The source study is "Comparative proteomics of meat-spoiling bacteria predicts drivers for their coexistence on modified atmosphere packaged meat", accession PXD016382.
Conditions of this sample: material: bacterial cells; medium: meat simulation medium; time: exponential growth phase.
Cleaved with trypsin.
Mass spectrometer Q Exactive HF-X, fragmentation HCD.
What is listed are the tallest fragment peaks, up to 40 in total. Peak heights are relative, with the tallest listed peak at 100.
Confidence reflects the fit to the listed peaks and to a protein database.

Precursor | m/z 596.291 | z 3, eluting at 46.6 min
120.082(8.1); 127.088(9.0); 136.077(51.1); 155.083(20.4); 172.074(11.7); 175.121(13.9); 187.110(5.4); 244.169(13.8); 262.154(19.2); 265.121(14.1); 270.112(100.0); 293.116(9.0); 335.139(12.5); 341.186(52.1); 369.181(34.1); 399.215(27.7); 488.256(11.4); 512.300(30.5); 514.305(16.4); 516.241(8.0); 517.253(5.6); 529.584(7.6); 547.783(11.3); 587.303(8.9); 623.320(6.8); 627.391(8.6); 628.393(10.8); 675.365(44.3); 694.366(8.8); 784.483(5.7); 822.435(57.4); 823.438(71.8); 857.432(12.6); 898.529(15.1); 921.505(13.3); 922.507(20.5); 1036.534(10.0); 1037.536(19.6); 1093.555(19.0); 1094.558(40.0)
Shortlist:
  VTPEQMMAYIHHSSR	0.60
Neutral mass: 1785.851 Da
Fragment matches: imm Y at 136.077 | y(1) at 175.121 | y(2) at 262.154